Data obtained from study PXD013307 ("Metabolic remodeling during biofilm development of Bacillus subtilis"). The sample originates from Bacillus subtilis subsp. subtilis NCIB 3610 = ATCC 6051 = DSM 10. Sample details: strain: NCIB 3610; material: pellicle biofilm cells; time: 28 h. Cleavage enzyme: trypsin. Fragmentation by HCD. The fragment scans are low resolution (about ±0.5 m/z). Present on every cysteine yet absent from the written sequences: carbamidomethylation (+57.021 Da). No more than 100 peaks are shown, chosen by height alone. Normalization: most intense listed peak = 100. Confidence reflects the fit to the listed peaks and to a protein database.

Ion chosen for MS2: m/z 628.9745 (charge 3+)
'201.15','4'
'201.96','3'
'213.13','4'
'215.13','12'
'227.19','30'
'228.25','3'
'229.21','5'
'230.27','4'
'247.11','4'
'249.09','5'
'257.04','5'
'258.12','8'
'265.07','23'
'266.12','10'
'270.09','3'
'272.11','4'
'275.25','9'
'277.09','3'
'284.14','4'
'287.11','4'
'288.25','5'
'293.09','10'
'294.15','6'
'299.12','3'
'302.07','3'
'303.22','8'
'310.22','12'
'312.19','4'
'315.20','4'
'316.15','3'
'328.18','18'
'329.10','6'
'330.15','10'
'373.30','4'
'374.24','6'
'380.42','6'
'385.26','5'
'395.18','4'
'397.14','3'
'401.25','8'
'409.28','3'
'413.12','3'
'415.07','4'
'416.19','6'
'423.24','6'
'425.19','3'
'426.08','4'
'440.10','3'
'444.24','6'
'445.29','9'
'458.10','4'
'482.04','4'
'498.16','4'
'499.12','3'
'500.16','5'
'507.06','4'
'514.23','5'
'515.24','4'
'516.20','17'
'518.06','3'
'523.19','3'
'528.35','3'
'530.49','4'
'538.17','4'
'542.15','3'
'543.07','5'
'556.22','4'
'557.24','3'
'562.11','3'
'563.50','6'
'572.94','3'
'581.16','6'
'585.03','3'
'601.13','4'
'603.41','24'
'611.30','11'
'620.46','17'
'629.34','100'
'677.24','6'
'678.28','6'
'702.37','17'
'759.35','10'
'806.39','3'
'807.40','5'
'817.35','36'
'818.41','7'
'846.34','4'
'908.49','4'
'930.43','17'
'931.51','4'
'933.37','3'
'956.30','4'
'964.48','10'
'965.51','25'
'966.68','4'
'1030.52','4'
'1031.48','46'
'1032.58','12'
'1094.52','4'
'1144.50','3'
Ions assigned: 373.30 -> y3 | 444.24 -> y4 | 288.25 -> y5 2+ | 759.35 -> y7 | 380.42 -> y7 2+ | 846.34 -> y8 | 933.37 -> y9 | 1030.52 -> y10 | 516.20 -> y10 2+ | 293.09 -> b2 | 440.10 -> b3 | 523.19 -> b4-H2O | 603.41 -> b11-H2O 2+ | 265.07 -> a2
Peptide matches:
  EYFTGQEPSSPSMALLK (prob. 90%)
Molecular formula: C84H129N19O28S | Error: +2.2 ppm | Bonds covered: 9 of 16 | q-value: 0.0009 | Protein: Bacilliredoxin BrxA (brxA, P54170) | Residues: 95-111 | Species: Bacillus subtilis | Precursor neutral mass: 1883.902 Da | Order taken from the database: E1-Y2, T4-E7, P11-S12, L15-K17